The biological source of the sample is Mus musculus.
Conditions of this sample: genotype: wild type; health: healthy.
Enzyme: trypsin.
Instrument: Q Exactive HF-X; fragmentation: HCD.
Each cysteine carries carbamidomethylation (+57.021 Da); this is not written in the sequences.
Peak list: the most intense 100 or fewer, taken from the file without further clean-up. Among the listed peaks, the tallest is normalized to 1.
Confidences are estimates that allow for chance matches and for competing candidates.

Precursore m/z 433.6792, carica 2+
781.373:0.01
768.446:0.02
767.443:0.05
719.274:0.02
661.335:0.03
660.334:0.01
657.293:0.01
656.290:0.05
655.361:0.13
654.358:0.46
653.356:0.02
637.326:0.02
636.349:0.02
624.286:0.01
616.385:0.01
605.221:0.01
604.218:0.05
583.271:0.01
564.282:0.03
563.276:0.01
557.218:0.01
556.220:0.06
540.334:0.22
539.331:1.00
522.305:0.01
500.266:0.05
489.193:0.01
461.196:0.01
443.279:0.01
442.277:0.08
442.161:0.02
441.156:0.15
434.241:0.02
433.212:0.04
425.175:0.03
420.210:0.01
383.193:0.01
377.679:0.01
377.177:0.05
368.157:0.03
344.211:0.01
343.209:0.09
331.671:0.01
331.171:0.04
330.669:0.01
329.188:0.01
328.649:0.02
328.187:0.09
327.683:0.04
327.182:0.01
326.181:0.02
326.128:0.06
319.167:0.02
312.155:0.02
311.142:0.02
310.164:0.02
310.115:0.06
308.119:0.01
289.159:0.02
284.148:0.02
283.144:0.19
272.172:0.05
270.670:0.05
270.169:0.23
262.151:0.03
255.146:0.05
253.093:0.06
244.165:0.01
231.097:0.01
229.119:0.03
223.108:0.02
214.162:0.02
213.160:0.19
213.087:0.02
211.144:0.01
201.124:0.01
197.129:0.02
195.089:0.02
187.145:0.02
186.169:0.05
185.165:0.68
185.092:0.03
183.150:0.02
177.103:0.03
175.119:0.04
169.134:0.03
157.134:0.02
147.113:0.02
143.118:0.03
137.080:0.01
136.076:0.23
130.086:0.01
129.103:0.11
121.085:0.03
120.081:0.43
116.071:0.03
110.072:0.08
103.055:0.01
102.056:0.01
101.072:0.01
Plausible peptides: {"FYMGHDP": "99%"}
Chemical formula: C40H51N9O11S; Monoisotopic mass: 865.3429 Da; Intensity explained: 24%; Protein match: NADH dehydrogenase [ubiquinone] 1 alpha subcomplex subunit 6 (Ndufa6, Q9CQZ5); Residues: 125-131; Order taken from the database: none
Fragment assignments: 110.072 imm. H | 116.071 y1 | 120.081 imm. F | 121.085 imm. F iso1 | 136.076 imm. Y | 137.080 imm. Y iso1 | 213.087 y2-H2O | 231.097 y2 | 283.144 a2 | 284.148 a2 iso1 | 310.115 internal GHD | 311.142 b2 | 326.128 internal MGH | 368.157 y3 | 425.175 y4 | 441.156 internal MGHD | 442.161 internal MGHD iso1 | 489.193 internal YMGH | 556.220 y5 | 557.218 y5 iso1 | 719.274 y6
Likely also present: VIDPVAPR (2+, m/z 433.76): 175.119 y1 | 213.160 b2 | 272.172 y2 | 328.187 b3 | 343.209 y3 | 442.277 y4 | 539.331 y5 | 654.358 y6 | 767.443 y7